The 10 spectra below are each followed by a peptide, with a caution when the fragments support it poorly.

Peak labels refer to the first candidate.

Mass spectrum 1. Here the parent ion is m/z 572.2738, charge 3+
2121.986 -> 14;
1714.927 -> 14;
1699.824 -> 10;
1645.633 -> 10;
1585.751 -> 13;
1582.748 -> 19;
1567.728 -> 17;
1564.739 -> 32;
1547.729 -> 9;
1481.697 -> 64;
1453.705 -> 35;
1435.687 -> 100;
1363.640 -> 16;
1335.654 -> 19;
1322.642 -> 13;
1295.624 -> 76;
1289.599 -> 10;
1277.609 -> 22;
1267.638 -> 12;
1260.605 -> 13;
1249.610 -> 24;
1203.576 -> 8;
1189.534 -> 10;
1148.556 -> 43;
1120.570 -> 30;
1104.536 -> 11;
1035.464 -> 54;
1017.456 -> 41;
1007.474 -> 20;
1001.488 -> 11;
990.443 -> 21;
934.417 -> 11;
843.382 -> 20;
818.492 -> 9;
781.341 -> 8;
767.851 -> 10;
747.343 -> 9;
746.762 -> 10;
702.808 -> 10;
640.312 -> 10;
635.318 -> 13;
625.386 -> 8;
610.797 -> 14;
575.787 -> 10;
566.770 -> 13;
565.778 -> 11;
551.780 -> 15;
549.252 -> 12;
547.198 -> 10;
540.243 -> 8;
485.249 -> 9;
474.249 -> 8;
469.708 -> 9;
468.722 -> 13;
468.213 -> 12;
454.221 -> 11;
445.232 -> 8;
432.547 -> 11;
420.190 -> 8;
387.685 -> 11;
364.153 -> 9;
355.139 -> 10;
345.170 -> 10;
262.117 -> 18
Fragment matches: 420.190 -> y3 +WTN, 1453.705 -> y13, 1567.728 -> y14 +N, 262.117 -> b2 +FN, 934.417 -> b9, 1035.464 -> b10 +T, 1148.556 -> b11 +I, 1295.624 -> b12 +F, 1481.697 -> b13 +W, 1582.748 -> b14 +T, 549.252 -> y4-H2O, 1322.642 -> y11-NH3, 1435.687 -> y13-H2O, 1017.456 -> b10-H2O, 565.778 -> b11-H2O²⁺, 1277.609 -> b12-H2O, 1564.739 -> b14-H2O, 1007.474 -> a10
Best candidate: FNGGGHINHTIFWTN
Estimated confidence: confident, 98%
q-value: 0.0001
Order taken from the database: G3-H9

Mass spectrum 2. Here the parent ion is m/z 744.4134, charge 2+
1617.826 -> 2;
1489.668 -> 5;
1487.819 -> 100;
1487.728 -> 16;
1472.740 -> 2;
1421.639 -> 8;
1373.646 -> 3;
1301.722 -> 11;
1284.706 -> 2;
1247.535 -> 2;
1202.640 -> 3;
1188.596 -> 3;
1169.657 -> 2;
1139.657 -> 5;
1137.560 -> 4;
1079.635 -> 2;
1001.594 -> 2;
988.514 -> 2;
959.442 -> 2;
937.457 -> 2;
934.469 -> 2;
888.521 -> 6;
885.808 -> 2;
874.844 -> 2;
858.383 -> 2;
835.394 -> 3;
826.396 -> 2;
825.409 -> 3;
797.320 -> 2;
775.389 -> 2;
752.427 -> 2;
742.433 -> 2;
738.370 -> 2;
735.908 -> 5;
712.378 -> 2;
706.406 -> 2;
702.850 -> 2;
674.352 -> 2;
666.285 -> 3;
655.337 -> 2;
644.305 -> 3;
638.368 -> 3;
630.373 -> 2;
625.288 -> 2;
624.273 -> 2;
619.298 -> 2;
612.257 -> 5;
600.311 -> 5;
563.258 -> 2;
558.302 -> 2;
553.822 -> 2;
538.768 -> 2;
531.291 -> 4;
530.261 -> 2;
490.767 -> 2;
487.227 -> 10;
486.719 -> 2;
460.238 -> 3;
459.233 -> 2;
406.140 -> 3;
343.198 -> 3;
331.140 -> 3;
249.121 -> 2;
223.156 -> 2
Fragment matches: 638.368 -> y6, 888.521 -> y8 +HI, 1001.594 -> y9 +L, 1301.722 -> y11 +YH, 487.227 -> b4, 600.311 -> b5 +L, 1284.706 -> y11-NH3, 459.233 -> a4, 735.908 -> parent-NH3²⁺, 1487.819 -> parent
Best candidate: SVYHLHIHVLGGR
Estimated confidence: unlikely, 20%
Competing matches: SVYHIHLHVLGGR, unlikely, 20%; something unlisted, possible, 60%

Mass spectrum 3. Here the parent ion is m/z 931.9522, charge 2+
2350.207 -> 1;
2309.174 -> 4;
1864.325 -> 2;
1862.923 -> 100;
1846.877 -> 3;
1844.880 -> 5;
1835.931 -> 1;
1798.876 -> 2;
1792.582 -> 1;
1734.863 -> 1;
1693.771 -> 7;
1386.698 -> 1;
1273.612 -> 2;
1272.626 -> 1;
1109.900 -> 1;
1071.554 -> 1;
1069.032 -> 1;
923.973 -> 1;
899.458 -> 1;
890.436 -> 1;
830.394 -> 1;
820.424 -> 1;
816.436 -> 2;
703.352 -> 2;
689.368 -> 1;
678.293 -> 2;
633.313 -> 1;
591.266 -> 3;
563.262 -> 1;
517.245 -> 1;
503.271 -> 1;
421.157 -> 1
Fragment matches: 503.271 -> y4, 703.352 -> y6 +AE, 816.436 -> y7 +I, 1071.554 -> y10 +T[-18.0106]TA, 1272.626 -> y12 +SN, 591.266 -> b5, 678.293 -> b6 +S, 563.262 -> a5
Best candidate: AVC[+57.0215]M[+15.9949]LSNT[-18.0106]TAIAEAWAR
Estimated confidence: unlikely, 20%
Competing matches: AVC[+57.0215]M[+15.9949]LSNTT[-18.0106]AIAEAWAR, unlikely, 20%; something unlisted, possible, 60%

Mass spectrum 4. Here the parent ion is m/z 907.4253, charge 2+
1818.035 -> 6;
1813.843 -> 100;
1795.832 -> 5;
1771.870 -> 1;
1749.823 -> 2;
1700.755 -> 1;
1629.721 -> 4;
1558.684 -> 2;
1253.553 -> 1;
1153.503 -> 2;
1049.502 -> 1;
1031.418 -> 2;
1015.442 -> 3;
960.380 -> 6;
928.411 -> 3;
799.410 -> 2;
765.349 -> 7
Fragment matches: 765.349 -> y5, 928.411 -> y6 +Y, 1015.442 -> y7 +S, 1253.553 -> y9 +TH, 1558.684 -> y12 +GTF, 1629.721 -> y13 +A, 1700.755 -> y14 +A, 799.410 -> b8, 1049.502 -> b10 +SY, 1813.843 -> parent
Best candidate: LAAGTFTHSYPFC[+57.0215]WR
Estimated confidence: confident, 99%
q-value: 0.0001
Order taken from the database: G4-F6, T7-H8, P11-R15

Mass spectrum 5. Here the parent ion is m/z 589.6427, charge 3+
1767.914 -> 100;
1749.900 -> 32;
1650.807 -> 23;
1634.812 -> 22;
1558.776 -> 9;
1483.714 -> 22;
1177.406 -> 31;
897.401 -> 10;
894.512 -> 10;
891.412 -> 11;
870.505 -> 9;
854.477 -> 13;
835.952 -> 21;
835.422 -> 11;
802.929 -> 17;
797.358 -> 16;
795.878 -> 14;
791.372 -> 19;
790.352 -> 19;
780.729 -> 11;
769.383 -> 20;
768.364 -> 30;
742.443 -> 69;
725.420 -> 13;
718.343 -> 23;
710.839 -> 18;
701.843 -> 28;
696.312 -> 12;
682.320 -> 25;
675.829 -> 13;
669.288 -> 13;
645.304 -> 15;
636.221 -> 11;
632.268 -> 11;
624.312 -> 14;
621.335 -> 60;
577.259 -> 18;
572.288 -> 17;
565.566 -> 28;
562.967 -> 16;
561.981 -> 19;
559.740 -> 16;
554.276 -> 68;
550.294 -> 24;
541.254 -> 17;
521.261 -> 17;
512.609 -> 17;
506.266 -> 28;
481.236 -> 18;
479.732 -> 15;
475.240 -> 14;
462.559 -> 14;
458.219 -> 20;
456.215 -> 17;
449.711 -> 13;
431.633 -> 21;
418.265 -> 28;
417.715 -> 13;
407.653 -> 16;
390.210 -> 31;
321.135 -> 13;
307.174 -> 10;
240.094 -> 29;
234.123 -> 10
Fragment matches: 418.265 -> y4, 742.443 -> y7 +QT[-18.0106]I, 870.505 -> y8 +Q, 1483.714 -> y13, 550.294 -> b5, 621.335 -> b6 +A, 768.364 -> b7 +M[+15.9949], 897.401 -> b8 +E, 577.259 -> b10²⁺ +QQ, 725.420 -> y7-NH3, 1650.807 -> y15-NH3
Best candidate: VAIHEAM[+15.9949]EQQT[-18.0106]ISIAK
Estimated confidence: probable, 85%
Competing matches: something unlisted, unlikely, 15%
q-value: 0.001
Order taken from the database: V1-I3, H4-E5, T11-I12, S13-K16

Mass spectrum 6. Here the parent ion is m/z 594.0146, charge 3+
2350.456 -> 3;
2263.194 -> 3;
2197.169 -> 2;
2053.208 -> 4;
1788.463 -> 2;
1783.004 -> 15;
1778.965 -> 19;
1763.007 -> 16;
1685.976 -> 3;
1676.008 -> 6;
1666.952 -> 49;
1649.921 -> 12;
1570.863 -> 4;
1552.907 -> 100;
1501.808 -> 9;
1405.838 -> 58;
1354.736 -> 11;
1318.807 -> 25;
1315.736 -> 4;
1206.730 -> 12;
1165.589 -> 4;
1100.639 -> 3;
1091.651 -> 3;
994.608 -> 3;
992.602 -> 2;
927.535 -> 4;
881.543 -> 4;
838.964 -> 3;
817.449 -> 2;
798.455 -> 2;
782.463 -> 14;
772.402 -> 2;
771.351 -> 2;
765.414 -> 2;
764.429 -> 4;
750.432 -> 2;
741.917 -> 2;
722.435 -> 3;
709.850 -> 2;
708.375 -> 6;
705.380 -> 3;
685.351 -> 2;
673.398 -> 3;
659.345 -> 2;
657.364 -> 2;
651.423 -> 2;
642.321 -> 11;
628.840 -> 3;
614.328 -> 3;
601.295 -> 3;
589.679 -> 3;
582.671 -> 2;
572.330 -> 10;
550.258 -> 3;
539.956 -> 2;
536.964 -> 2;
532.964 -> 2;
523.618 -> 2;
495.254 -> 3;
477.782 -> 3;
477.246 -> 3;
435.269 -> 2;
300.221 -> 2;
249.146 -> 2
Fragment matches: 435.269 -> y3 +FLR, 572.330 -> y4 +H, 782.463 -> y6 +PL, 992.602 -> y8 +PL, 1318.807 -> y11 +LGR, 1405.838 -> y12 +S, 1552.907 -> y13 +F, 1666.952 -> y14 +N, 1649.921 -> y14-NH3, 614.328 -> b6-H2O
Best candidate: LNFSLGRPLPLHFLR
Estimated confidence: confident, 99%
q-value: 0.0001
Order taken from the database: L5-R7, P8-L9, P10-L11, F13-R15

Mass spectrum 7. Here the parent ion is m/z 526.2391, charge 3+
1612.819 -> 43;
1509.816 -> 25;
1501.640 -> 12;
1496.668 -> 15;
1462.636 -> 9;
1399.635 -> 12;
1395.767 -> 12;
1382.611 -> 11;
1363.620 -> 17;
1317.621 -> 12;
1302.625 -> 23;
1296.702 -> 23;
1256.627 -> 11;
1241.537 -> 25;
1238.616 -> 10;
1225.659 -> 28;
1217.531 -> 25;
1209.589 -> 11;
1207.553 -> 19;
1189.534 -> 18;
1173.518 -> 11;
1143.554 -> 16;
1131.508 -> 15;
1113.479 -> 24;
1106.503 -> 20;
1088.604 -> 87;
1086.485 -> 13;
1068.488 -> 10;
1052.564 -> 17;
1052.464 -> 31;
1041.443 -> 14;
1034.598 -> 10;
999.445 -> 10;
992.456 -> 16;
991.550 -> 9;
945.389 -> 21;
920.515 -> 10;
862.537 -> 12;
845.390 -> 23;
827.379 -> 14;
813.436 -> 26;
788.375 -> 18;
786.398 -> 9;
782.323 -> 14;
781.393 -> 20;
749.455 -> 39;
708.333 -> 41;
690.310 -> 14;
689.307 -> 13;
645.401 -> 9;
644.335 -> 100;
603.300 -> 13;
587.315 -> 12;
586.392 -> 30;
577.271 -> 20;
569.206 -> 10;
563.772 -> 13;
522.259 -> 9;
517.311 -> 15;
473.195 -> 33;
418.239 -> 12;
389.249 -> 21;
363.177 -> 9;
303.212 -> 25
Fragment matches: 389.249 -> y3 +LTR, 708.333 -> y6 +GM[+15.9949]D, 845.390 -> y7 +H, 992.456 -> y8 +F, 1106.503 -> y9 +N, 1189.534 -> y10 +T[-18.0106], 1302.625 -> y11 +L, 1462.636 -> y12 +C[+57.0215], 587.315 -> y5-CH4SO, 644.335 -> y6-CH4SO, 781.393 -> y7-CH4SO, 827.379 -> y7-H2O, 1238.616 -> y11-CH4SO
Best candidate: NC[+57.0215]LT[-18.0106]NFHGM[+15.9949]DLTR
Estimated confidence: possible, 40%
Competing matches: something unlisted, possible, 60%

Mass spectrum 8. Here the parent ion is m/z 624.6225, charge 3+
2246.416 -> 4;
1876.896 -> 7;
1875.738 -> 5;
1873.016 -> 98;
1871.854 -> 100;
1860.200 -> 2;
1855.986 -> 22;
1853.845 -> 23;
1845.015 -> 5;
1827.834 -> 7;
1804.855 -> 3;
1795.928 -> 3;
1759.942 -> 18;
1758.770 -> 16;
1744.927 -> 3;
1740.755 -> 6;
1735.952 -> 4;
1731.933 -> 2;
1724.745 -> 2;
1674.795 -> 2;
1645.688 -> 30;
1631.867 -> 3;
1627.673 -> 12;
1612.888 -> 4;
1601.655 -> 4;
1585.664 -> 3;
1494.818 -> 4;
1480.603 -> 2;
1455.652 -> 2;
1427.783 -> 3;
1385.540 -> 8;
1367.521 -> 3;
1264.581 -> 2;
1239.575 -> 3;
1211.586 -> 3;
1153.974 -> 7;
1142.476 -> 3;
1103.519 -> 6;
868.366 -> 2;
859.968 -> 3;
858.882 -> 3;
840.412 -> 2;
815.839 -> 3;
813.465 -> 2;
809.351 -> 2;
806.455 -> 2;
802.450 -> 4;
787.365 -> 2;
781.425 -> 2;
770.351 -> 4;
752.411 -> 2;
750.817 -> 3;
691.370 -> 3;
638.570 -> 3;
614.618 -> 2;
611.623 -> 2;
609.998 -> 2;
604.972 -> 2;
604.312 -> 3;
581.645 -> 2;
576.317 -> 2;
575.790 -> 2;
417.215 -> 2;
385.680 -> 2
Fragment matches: no ion series assigned
Best candidate: unassigned

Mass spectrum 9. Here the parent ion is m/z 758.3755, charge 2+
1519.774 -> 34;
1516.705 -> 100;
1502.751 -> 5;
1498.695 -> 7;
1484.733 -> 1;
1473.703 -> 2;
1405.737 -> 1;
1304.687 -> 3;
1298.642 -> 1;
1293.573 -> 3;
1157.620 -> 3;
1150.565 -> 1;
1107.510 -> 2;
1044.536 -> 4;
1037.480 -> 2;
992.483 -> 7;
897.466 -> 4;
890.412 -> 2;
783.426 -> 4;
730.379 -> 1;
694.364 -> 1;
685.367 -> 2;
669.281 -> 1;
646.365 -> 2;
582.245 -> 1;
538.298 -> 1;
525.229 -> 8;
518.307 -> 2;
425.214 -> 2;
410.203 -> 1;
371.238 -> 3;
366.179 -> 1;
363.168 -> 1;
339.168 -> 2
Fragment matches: 730.379 -> y6, 890.412 -> y7 +C[+57.0215], 1037.480 -> y8 +F, 1150.565 -> y9 +L, 366.179 -> b3 +AFF
Best candidate: AFFLFC[+57.0215]SENRPK
Estimated confidence: probable, 85%
Competing matches: something unlisted, unlikely, 15%
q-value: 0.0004
Order taken from the database: A1-F3, S7-K12

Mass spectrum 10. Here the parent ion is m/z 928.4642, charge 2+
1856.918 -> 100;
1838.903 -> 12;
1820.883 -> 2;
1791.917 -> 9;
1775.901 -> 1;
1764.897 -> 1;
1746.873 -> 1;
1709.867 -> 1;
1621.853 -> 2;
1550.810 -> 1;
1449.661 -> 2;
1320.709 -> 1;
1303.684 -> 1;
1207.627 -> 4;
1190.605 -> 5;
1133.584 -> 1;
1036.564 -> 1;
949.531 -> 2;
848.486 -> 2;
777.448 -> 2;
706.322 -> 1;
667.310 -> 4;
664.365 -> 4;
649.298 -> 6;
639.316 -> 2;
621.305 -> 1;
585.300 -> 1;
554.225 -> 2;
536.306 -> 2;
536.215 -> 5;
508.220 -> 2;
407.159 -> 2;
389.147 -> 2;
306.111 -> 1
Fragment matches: 536.306 -> y4, 664.365 -> y5 +Q, 777.448 -> y6 +I, 848.486 -> y7 +A, 949.531 -> y8 +T, 1036.564 -> y9 +S, 1207.627 -> y11 +GN, 1320.709 -> y12 +I, 1550.810 -> y14 +T[-18.0106]F, 1621.853 -> y15 +A, 306.111 -> b3 +M[+15.9949]SA, 389.147 -> b4 +T[-18.0106], 536.215 -> b5 +F, 649.298 -> b6 +I, 706.322 -> b7 +G, 1449.661 -> b14, 1133.584 -> y10-NH3, 1190.605 -> y11-NH3, 1303.684 -> y12-NH3, 585.300 -> b6-CH4SO, 508.220 -> a5, 621.305 -> a6
Best candidate: M[+15.9949]SAT[-18.0106]FIGNSTAIQELFK
Estimated confidence: likely, 70%
Competing matches: something unlisted, unlikely, 30%

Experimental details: Sample from Mus musculus. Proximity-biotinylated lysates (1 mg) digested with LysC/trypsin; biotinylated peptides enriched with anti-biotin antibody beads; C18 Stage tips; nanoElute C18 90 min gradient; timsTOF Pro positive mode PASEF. The digestion used trypsin. Spectrometer: timsTOF Pro. Peaks come from MaxQuant's processed lists, in which most multiply charged fragments are given as 1+.